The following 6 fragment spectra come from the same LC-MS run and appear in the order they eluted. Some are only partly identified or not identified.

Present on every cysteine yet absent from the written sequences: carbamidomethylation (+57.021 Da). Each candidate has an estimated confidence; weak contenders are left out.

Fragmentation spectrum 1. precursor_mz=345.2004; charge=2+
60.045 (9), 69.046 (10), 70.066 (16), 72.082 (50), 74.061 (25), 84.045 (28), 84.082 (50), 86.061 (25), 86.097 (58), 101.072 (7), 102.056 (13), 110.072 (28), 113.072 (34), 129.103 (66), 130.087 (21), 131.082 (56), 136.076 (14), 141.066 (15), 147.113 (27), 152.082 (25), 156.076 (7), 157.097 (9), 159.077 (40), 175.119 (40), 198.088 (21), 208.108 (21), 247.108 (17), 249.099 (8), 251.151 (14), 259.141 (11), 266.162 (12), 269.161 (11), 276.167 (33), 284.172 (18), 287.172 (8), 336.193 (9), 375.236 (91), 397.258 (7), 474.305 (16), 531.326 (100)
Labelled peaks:
175.119	y1 +R
276.167	y2 +T
375.236	y3 +V
474.305	y4 +V
531.326	y5 +G
159.077	b2 +GT
259.141	y2-17
141.066	b2-18
198.088	b3-18
131.082	a2
336.193	parent-18^2
129.103	internal GV-28
157.097	internal GV
72.082	immonium V
74.061	immonium T
First choice: GTGVVTR
ID confidence: 90%
Other candidates: none found
PTMs: none
Formula: C28H52N10O10
Theoretical neutral mass: 688.3868 Da
Precursor mass error: -0.8 ppm
Backbone bonds with an ion: 5 of 6
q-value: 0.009
Protein's organism: Mus musculus
Residues the ladder does not order: G1-T2

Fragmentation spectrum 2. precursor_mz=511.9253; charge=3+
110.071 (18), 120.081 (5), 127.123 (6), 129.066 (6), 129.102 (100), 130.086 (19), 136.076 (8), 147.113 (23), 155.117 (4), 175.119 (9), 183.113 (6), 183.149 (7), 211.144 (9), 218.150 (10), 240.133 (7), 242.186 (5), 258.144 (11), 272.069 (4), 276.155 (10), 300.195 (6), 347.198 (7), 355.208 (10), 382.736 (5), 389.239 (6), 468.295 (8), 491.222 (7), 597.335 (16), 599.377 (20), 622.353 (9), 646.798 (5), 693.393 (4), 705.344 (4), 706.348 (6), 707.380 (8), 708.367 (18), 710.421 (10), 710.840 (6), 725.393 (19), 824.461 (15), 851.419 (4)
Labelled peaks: none
First choice: unassigned

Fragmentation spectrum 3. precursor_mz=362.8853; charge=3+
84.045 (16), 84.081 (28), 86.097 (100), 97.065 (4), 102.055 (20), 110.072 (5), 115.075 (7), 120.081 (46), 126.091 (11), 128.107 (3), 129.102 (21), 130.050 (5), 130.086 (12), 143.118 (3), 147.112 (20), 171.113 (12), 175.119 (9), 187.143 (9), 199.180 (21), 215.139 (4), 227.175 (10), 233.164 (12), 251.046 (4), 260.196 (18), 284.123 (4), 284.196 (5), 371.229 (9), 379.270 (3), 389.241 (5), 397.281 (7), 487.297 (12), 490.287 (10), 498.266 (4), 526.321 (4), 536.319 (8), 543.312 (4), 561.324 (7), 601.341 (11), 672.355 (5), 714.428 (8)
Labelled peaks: none
First choice: no confident match

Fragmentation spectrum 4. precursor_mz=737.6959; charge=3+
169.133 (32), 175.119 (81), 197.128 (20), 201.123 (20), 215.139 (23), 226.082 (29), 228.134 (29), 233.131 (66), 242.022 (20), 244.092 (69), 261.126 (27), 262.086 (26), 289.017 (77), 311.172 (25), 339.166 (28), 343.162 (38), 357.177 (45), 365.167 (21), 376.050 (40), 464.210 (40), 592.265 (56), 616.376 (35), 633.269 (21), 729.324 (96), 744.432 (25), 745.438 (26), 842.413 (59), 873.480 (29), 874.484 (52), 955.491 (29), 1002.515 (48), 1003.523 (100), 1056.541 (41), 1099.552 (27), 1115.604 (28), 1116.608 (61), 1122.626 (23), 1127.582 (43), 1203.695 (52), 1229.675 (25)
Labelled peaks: none
First choice: no reliable match

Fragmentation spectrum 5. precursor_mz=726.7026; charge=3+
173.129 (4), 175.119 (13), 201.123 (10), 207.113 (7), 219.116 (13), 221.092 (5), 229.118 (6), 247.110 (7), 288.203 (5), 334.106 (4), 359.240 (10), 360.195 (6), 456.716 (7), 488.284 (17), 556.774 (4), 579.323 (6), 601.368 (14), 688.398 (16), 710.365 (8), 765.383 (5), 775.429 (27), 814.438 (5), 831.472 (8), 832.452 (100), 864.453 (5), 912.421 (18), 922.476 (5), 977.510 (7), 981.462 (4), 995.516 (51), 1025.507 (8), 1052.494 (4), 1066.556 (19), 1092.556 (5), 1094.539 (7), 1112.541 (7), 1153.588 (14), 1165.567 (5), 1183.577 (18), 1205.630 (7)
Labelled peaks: none
First choice: not identified

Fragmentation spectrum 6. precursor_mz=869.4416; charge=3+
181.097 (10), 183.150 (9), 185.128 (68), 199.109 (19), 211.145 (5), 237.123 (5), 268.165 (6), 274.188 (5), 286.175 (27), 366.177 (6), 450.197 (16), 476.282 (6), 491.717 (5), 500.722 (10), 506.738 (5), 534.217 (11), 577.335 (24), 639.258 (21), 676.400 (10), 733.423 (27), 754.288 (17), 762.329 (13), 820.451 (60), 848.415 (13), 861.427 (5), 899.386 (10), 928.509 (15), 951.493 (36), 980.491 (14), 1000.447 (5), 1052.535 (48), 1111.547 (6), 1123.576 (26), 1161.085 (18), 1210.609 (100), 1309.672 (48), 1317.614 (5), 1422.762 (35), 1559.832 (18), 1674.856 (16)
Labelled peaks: none
First choice: no confident match

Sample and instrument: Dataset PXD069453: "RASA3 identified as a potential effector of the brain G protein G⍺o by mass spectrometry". The sample is from Mus musculus. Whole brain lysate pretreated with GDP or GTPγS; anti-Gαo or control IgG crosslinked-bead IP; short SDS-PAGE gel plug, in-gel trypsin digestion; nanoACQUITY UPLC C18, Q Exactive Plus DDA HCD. Sample conditions: material: whole brain lysate immunoprecipitate; treatment: control IgG IP; extract: gel plug in-gel tryptic digest. Cleaved with trypsin. MS/MS acquired on Q Exactive Plus.